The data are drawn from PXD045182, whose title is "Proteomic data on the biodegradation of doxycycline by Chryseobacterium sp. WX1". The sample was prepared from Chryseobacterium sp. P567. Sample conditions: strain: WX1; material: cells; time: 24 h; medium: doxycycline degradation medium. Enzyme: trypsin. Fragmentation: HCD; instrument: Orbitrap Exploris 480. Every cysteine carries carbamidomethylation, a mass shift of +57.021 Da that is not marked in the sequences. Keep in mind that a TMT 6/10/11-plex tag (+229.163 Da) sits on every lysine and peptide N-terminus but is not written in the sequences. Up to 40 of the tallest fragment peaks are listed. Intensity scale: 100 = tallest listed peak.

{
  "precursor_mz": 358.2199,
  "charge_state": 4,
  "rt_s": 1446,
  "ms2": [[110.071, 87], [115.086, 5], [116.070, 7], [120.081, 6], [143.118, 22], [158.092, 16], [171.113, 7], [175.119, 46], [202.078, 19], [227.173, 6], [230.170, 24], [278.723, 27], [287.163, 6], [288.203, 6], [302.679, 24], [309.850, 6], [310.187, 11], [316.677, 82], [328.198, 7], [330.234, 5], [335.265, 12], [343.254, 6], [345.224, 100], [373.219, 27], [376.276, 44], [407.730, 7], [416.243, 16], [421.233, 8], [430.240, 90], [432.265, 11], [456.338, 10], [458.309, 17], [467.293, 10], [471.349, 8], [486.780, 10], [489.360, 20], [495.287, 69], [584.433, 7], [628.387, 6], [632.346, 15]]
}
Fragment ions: y_1 (175.119); y_2 (288.203); y_3 (345.224); y_4 (458.309); b_3 (495.287); b_4 (632.346); b_4++ (316.677); b_5++ (373.219); b_6++ (430.240); b_6+++ (287.163); b_7++ (486.780); y_1-NH3 (158.092); y_3-NH3 (328.198); b_6-H2O++ (421.233); a_2 (330.234); a_3 (467.293); int. LG-CO (143.118); int. LG (171.113); int. LL (227.173); immonium H (110.071); cleaved tag (230.170)
Likeliest peptide: AGHHINLLGLR 99%
Elemental formula: C61[13C]4H109N20[15N]O15
Calculated monoisotopic mass: 1428.8517 Da
Precursor error: -0.8 ppm
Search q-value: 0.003
Observed mass: 1428.850 Da